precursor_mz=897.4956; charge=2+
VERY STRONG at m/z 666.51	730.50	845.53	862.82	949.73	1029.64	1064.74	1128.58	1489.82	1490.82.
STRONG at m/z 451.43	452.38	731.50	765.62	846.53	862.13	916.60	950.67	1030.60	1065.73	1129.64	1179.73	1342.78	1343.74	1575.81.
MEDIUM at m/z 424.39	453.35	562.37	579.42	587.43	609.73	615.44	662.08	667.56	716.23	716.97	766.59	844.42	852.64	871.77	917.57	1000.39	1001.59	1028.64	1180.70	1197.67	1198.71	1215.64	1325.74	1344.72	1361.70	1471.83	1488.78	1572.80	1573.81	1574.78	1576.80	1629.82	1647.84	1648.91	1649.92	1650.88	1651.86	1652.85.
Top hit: (itraq8)-FYDDAIVSQK(itraq8)
Confidence: very strong, 99%
Close rivals: n/a
Elemental formula: C68[13C]14H128N18[15N]2O24; Monoisotopic mass: 1792.9821 Da; Cleavages seen: 9 of 9; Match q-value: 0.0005; Neutral mass: 1792.977 Da; Order not fixed by the main ion series: none
Peak annotations: 451.43 -> y1; 579.42 -> y2; 666.51 -> y3; 765.62 -> y4; 949.73 -> y6; 1064.74 -> y7; 1179.73 -> y8; 1342.78 -> y9; 452.38 -> b1; 615.44 -> b2; 730.50 -> b3; 845.53 -> b4; 916.60 -> b5; 1029.64 -> b6; 1128.58 -> b7; 1215.64 -> b8; 562.37 -> y2-NH3; 1197.67 -> b8-H2O; 1325.74 -> b9-H2O; 424.39 -> a1; 587.43 -> a2; 453.35 -> b1 13C; 667.56 -> y3 13C; 731.50 -> b3 13C; 766.59 -> y4 13C; 846.53 -> b4 13C; 917.57 -> b5 13C; 950.67 -> y6 13C; 1030.60 -> b6 13C; 1065.73 -> y7 13C; 1129.64 -> b7 13C; 1180.70 -> y8 13C

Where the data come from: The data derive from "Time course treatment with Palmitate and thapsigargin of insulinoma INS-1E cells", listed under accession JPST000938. Sample source (organism): Rattus rattus. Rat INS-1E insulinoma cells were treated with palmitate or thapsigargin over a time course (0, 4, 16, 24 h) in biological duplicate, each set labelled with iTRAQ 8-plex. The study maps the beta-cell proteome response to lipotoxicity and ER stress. The sample: material: INS-1E insulinoma cells; strain: INS-1E. Digestion: trypsin. Instrument: LTQ Orbitrap Velos; fragmentation: CID. Fragment masses are of low resolution, good to about 0.5 m/z.